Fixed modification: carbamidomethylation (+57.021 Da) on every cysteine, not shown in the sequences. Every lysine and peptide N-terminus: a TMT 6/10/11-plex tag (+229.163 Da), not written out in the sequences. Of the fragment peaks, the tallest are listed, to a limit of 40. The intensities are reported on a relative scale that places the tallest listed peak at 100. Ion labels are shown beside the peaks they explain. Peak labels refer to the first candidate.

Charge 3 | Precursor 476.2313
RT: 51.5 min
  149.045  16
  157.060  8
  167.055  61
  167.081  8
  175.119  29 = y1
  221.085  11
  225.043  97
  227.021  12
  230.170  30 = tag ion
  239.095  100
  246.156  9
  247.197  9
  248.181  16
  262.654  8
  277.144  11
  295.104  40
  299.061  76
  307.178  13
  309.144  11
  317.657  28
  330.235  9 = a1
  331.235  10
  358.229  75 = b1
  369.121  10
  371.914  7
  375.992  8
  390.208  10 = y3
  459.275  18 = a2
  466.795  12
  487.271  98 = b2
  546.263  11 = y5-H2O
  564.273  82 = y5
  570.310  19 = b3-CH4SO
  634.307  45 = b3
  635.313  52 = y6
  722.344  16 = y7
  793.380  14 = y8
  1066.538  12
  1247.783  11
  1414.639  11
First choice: QEM(+15.99)ASASSSQR
Assignment confidence: 0.99
Modifications: oxidation on M3; Elemental formula: C52[13C]4H96N17[15N]O23S; Calculated mass: 1425.6721 Da; Error: -0.0 ppm; Matched intensity: 45%; Order not fixed by the main ion series: S9-Q10

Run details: Species: Homo sapiens. Conditions of this sample: material: lung tissue; clinical group: never-smoker lung adenocarcinoma without EGFR or ALK alteration; extract: tryptic peptides, high-pH reversed-phase fraction, global proteome; fraction: 3. Digestion of the proteins employed trypsin. Which instrument and fragmentation? Q Exactive and HCD.